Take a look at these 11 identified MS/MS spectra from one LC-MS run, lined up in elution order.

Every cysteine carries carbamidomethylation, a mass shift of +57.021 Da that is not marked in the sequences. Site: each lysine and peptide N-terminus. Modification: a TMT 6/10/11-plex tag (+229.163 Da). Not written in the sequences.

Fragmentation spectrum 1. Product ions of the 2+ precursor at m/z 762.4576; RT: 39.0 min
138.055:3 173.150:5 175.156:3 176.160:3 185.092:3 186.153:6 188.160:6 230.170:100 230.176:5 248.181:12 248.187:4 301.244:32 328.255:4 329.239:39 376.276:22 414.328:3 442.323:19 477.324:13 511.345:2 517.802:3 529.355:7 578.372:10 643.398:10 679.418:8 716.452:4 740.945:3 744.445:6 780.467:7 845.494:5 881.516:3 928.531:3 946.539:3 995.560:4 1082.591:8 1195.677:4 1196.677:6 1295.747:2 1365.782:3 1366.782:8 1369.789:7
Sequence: VLSNTTTTTK
Probability: 99%
Other contenders: none close
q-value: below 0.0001
Fragment ions:
138.055 3 unassigned
173.150 5 unassigned
175.156 3 unassigned
176.160 3 unassigned
185.092 3 unassigned
186.153 6 unassigned
188.160 6 unassigned
230.170 100 intact tag
230.176 5 unassigned
248.181 12 unassigned
248.187 4 unassigned
301.244 32 a1
328.255 4 unassigned
329.239 39 b1
376.276 22 y1
414.328 3 a2
442.323 19 b2
477.324 13 y2
511.345 2 b3-H2O
517.802 3 unassigned
529.355 7 b3
578.372 10 y3
643.398 10 b4
679.418 8 y4
716.452 4 a5
740.945 3 unassigned
744.445 6 b5
780.467 7 y5
845.494 5 b6
881.516 3 y6
928.531 3 b7-H2O
946.539 3 b7
995.560 4 y7
1082.591 8 y8
1195.677 4 y9
1196.677 6 y9 M+1
1295.747 2 unassigned
1365.782 3 unassigned
1366.782 8 unassigned
1369.789 7 unassigned

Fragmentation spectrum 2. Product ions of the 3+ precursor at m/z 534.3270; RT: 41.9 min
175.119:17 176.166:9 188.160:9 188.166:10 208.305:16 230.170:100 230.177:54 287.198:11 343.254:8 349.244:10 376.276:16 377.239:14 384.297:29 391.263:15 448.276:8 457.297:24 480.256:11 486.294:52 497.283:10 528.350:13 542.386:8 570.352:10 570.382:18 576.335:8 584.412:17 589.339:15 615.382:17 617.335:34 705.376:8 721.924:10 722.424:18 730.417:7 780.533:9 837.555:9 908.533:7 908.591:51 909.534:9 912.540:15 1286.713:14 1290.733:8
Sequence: FAQEYKK
Probability: 90%
Other contenders: none close
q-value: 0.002
Fragment ions:
175.119 17 unassigned
176.166 9 unassigned
188.160 9 unassigned
188.166 10 unassigned
208.305 16 unassigned
230.170 100 intact tag
230.177 54 unassigned
287.198 11 unassigned
343.254 8 unassigned
349.244 10 a1
376.276 16 y1
377.239 14 b1
384.297 29 unassigned
391.263 15 unassigned
448.276 8 b2
457.297 24 unassigned
480.256 11 unassigned
486.294 52 unassigned
497.283 10 unassigned
528.350 13 unassigned
542.386 8 unassigned
570.352 10 unassigned
570.382 18 unassigned
576.335 8 b3
584.412 17 unassigned
589.339 15 unassigned
615.382 17 unassigned
617.335 34 unassigned
705.376 8 b4
721.924 10 unassigned
722.424 18 unassigned
730.417 7 unassigned
780.533 9 unassigned
837.555 9 unassigned
908.533 7 unassigned
908.591 51 unassigned
909.534 9 unassigned
912.540 15 unassigned
1286.713 14 unassigned
1290.733 8 unassigned

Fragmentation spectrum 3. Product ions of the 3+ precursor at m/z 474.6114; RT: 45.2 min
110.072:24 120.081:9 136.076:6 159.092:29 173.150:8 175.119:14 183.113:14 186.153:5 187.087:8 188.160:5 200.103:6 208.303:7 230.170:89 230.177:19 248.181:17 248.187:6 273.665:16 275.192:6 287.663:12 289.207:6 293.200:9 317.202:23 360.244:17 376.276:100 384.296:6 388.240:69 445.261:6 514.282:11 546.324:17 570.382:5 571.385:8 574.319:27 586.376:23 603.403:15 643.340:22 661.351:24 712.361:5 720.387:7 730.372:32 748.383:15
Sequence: SAWSSAQVK
Probability: 99%
Other contenders: none close
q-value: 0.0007
Fragment ions:
110.072 24 unassigned
120.081 9 unassigned
136.076 6 unassigned
159.092 29 imm W
173.150 8 unassigned
175.119 14 unassigned
183.113 14 unassigned
186.153 5 unassigned
187.087 8 unassigned
188.160 5 unassigned
200.103 6 internal-AQ
208.303 7 unassigned
230.170 89 intact tag
230.177 19 unassigned
248.181 17 unassigned
248.187 6 unassigned
273.665 16 unassigned
275.192 6 unassigned
287.663 12 unassigned
289.207 6 a1
293.200 9 unassigned
317.202 23 b1
360.244 17 a2
376.276 100 y1
384.296 6 unassigned
388.240 69 b2
445.261 6 unassigned
514.282 11 unassigned
546.324 17 a3
570.382 5 unassigned
571.385 8 unassigned
574.319 27 b3
586.376 23 y3-NH3
603.403 15 y3
643.340 22 b4-H2O
661.351 24 b4
712.361 5 unassigned
720.387 7 a5
730.372 32 b5-H2O
748.383 15 b5

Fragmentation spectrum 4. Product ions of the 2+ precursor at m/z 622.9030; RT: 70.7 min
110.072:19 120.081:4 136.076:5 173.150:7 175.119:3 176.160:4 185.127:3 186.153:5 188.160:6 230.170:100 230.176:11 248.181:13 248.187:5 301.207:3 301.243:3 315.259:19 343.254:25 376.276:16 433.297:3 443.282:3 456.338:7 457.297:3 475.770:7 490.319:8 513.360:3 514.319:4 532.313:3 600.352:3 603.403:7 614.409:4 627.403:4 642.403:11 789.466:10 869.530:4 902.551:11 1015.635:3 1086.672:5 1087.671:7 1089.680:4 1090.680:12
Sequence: IIGELNK
Probability: 99%
Other contenders: none close
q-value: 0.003
Fragment ions:
110.072 19 unassigned
120.081 4 unassigned
136.076 5 unassigned
173.150 7 unassigned
175.119 3 unassigned
176.160 4 unassigned
185.127 3 unassigned
186.153 5 unassigned
188.160 6 unassigned
230.170 100 intact tag
230.176 11 unassigned
248.181 13 unassigned
248.187 5 unassigned
301.207 3 unassigned
301.243 3 unassigned
315.259 19 a1
343.254 25 b1
376.276 16 y1
433.297 3 unassigned
443.282 3 unassigned
456.338 7 b2
457.297 3 unassigned
475.770 7 unassigned
490.319 8 y2
513.360 3 b3
514.319 4 unassigned
532.313 3 unassigned
600.352 3 unassigned
603.403 7 y3
614.409 4 a4
627.403 4 unassigned
642.403 11 b4
789.466 10 y5
869.530 4 b6
902.551 11 y6
1015.635 3 unassigned
1086.672 5 unassigned
1087.671 7 unassigned
1089.680 4 unassigned
1090.680 12 unassigned

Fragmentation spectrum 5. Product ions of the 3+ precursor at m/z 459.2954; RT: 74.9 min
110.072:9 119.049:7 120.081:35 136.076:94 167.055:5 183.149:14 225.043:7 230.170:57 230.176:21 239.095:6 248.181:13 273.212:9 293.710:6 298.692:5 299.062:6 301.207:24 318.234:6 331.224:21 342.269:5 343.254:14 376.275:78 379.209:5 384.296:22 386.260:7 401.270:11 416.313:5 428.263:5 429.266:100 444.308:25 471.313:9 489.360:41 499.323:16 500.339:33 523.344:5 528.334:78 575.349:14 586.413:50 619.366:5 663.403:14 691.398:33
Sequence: AQVYVPLK
Probability: 99%
Other contenders: none close
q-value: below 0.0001
Fragment ions:
110.072 9 unassigned
119.049 7 unassigned
120.081 35 unassigned
136.076 94 imm Y
167.055 5 unassigned
183.149 14 unassigned
225.043 7 unassigned
230.170 57 intact tag
230.176 21 unassigned
239.095 6 unassigned
248.181 13 unassigned
273.212 9 a1
293.710 6 y3^2
298.692 5 unassigned
299.062 6 unassigned
301.207 24 b1
318.234 6 unassigned
331.224 21 unassigned
342.269 5 unassigned
343.254 14 unassigned
376.275 78 y1
379.209 5 unassigned
384.296 22 unassigned
386.260 7 unassigned
401.270 11 a2
416.313 5 unassigned
428.263 5 unassigned
429.266 100 b2
444.308 25 unassigned
471.313 9 unassigned
489.360 41 y2
499.323 16 unassigned
500.339 33 a3
523.344 5 unassigned
528.334 78 b3
575.349 14 unassigned
586.413 50 y3
619.366 5 unassigned
663.403 14 a4
691.398 33 b4

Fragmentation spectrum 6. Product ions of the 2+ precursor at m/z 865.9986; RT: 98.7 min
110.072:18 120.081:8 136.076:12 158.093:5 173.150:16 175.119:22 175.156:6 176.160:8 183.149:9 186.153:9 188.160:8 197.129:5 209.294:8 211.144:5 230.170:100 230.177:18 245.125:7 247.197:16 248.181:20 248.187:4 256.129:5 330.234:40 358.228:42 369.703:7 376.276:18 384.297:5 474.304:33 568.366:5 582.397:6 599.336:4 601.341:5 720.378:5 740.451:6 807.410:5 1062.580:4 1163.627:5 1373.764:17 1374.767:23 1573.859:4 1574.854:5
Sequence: QPLTATTLSDVLSR
Probability: 90%
Other contenders: none close
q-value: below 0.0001
Fragment ions:
110.072 18 unassigned
120.081 8 unassigned
136.076 12 unassigned
158.093 5 y1-NH3
173.150 16 unassigned
175.119 22 y1
175.156 6 unassigned
176.160 8 unassigned
183.149 9 unassigned
186.153 9 unassigned
188.160 8 unassigned
197.129 5 unassigned
209.294 8 unassigned
211.144 5 unassigned
230.170 100 intact tag
230.177 18 unassigned
245.125 7 y2-NH3
247.197 16 unassigned
248.181 20 unassigned
248.187 4 unassigned
256.129 5 unassigned
330.234 40 a1
358.228 42 b1
369.703 7 unassigned
376.276 18 unassigned
384.297 5 unassigned
474.304 33 y4
568.366 5 b3
582.397 6 unassigned
599.336 4 unassigned
601.341 5 unassigned
720.378 5 unassigned
740.451 6 b5
807.410 5 unassigned
1062.580 4 y10
1163.627 5 y11
1373.764 17 y13
1374.767 23 y13 M+1
1573.859 4 unassigned
1574.854 5 unassigned

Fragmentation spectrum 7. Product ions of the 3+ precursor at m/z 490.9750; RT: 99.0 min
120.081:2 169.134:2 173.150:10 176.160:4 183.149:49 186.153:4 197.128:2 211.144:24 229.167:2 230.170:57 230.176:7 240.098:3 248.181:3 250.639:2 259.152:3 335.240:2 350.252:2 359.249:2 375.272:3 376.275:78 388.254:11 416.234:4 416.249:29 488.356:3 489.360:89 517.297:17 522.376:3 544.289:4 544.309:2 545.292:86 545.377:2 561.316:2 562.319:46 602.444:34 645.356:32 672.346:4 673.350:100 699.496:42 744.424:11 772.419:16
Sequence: WEQVPLIK
Probability: 99%
Other contenders: none close
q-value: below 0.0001
Fragment ions:
120.081 2 unassigned
169.134 2 internal-VP-CO
173.150 10 unassigned
176.160 4 unassigned
183.149 49 internal-PL-CO
186.153 4 unassigned
197.128 2 internal-VP
211.144 24 internal-PL
229.167 2 unassigned
230.170 57 intact tag
230.176 7 unassigned
240.098 3 unassigned
248.181 3 unassigned
250.639 2 unassigned
259.152 3 unassigned
335.240 2 unassigned
350.252 2 y4^2
359.249 2 y1-NH3
375.272 3 unassigned
376.275 78 y1
388.254 11 a1
416.234 4 unassigned
416.249 29 b1
488.356 3 unassigned
489.360 89 y2
517.297 17 a2
522.376 3 unassigned
544.289 4 unassigned
544.309 2 unassigned
545.292 86 b2
545.377 2 unassigned
561.316 2 unassigned
562.319 46 unassigned
602.444 34 y3
645.356 32 a3
672.346 4 unassigned
673.350 100 b3
699.496 42 y4
744.424 11 a4
772.419 16 b4

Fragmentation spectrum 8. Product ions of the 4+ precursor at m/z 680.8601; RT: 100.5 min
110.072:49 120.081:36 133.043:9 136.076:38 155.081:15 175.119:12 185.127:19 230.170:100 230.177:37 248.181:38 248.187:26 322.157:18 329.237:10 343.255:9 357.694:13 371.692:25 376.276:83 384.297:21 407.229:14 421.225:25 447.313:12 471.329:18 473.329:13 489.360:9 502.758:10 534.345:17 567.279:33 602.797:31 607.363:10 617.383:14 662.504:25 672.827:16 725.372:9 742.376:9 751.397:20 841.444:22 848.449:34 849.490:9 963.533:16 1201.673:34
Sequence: HEM(ox)VVYEAASAIVNLPGCSAK
Probability: 99%
Other contenders: none close
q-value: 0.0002
Fragment ions:
110.072 49 imm H
120.081 36 unassigned
133.043 9 imm C(cam)
136.076 38 imm Y
155.081 15 internal-PG
175.119 12 unassigned
185.127 19 internal-AI
230.170 100 intact tag
230.177 37 unassigned
248.181 38 unassigned
248.187 26 unassigned
322.157 18 b3^2
329.237 10 unassigned
343.255 9 unassigned
357.694 13 unassigned
371.692 25 b4^2
376.276 83 y1
384.297 21 unassigned
407.229 14 unassigned
421.225 25 b5^2
447.313 12 y2
471.329 18 unassigned
473.329 13 unassigned
489.360 9 unassigned
502.758 10 b6^2
534.345 17 y3
567.279 33 b7^2
602.797 31 b8^2
607.363 10 unassigned
617.383 14 unassigned
662.504 25 unassigned
672.827 16 b10-H2O^2
725.372 9 unassigned
742.376 9 b4
751.397 20 y5
841.444 22 b5
848.449 34 y6
849.490 9 unassigned
963.533 16 unassigned
1201.673 34 unassigned

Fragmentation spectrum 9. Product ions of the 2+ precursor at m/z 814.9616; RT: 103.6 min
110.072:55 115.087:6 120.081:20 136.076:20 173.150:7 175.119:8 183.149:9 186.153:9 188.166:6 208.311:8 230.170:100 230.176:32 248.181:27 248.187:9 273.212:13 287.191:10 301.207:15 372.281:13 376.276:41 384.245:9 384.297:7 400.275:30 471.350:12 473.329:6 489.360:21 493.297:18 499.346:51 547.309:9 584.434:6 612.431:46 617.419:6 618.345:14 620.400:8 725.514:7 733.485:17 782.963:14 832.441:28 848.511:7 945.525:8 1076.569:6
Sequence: AM(ox)YAVDLMLK
Probability: 99%
Other contenders: none close
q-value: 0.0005
Fragment ions:
110.072 55 unassigned
115.087 6 unassigned
120.081 20 unassigned
136.076 20 imm Y
173.150 7 unassigned
175.119 8 unassigned
183.149 9 unassigned
186.153 9 unassigned
188.166 6 unassigned
208.311 8 unassigned
230.170 100 intact tag
230.176 32 unassigned
248.181 27 unassigned
248.187 9 unassigned
273.212 13 a1
287.191 10 unassigned
301.207 15 b1
372.281 13 unassigned
376.276 41 y1
384.245 9 b2-CH4SO
384.297 7 unassigned
400.275 30 unassigned
471.350 12 y2-H2O
473.329 6 unassigned
489.360 21 y2
493.297 18 unassigned
499.346 51 unassigned
547.309 9 b3-CH4SO
584.434 6 unassigned
612.431 46 unassigned
617.419 6 unassigned
618.345 14 b4-CH4SO
620.400 8 y3
725.514 7 unassigned
733.485 17 y4
782.963 14 p-CH4SO^2
832.441 28 b6-CH4SO
848.511 7 y5
945.525 8 b7-CH4SO
1076.569 6 b8-CH4SO

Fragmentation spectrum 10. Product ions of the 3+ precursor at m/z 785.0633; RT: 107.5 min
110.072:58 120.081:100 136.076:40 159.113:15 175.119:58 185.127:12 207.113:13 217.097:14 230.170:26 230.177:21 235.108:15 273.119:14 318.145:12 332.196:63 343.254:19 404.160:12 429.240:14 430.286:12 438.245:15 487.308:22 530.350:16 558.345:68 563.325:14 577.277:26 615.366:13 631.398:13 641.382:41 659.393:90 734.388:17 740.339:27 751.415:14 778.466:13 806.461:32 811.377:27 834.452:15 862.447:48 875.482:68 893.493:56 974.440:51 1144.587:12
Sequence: ISGATFSVGSGSVYAYGVMDR
Probability: 99%
Other contenders: none close
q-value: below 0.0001
Fragment ions:
110.072 58 unassigned
120.081 100 imm F
136.076 40 imm Y
159.113 15 unassigned
175.119 58 y1
185.127 12 unassigned
207.113 13 internal-FS-CO
217.097 14 internal-FS-H2O
230.170 26 intact tag
230.177 21 unassigned
235.108 15 internal-FS
273.119 14 y2-NH3
318.145 12 unassigned
332.196 63 unassigned
343.254 19 b1
404.160 12 y3-NH3
429.240 14 unassigned
430.286 12 b2
438.245 15 unassigned
487.308 22 b3
530.350 16 a4
558.345 68 b4
563.325 14 unassigned
577.277 26 y5
615.366 13 unassigned
631.398 13 a5
641.382 41 b5-H2O
659.393 90 b5
734.388 17 unassigned
740.339 27 y6
751.415 14 unassigned
778.466 13 a6
806.461 32 b6
811.377 27 y7
834.452 15 unassigned
862.447 48 unassigned
875.482 68 b7-H2O
893.493 56 b7
974.440 51 y8
1144.587 12 unassigned

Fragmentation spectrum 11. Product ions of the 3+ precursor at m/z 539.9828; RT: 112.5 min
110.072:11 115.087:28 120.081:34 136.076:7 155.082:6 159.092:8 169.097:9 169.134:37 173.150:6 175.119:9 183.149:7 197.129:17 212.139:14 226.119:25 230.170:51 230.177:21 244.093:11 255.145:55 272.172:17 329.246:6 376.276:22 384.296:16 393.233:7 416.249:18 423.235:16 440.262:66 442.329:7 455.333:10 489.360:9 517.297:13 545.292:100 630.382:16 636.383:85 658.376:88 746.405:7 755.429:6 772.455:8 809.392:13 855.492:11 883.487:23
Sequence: WELPQVPVPAPR
Probability: 99%
Other contenders: none close
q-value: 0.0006
Fragment ions:
110.072 11 unassigned
115.087 28 unassigned
120.081 34 unassigned
136.076 7 unassigned
155.082 6 unassigned
159.092 8 imm W
169.097 9 internal-PA
169.134 37 internal-VP-CO
173.150 6 unassigned
175.119 9 y1
183.149 7 unassigned
197.129 17 internal-VP
212.139 14 unassigned
226.119 25 internal-PQ
230.170 51 intact tag
230.177 21 unassigned
244.093 11 unassigned
255.145 55 y2-NH3
272.172 17 y2
329.246 6 unassigned
376.276 22 unassigned
384.296 16 unassigned
393.233 7 unassigned
416.249 18 b1
423.235 16 y4-NH3
440.262 66 y4
442.329 7 unassigned
455.333 10 unassigned
489.360 9 unassigned
517.297 13 a2
545.292 100 b2
630.382 16 a3
636.383 85 y6
658.376 88 b3
746.405 7 unassigned
755.429 6 b4
772.455 8 unassigned
809.392 13 unassigned
855.492 11 a5
883.487 23 b5

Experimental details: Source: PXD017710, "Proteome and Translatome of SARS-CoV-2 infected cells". The sample was obtained from Homo sapiens. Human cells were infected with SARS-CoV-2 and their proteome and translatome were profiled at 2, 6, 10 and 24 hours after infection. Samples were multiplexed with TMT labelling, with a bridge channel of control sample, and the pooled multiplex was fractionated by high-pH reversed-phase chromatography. Sample conditions: run type: fraction series; material: cells; fraction: 6. The enzyme used for digestion was trypsin. MS instrument: Q Exactive HF | fragmentation: HCD.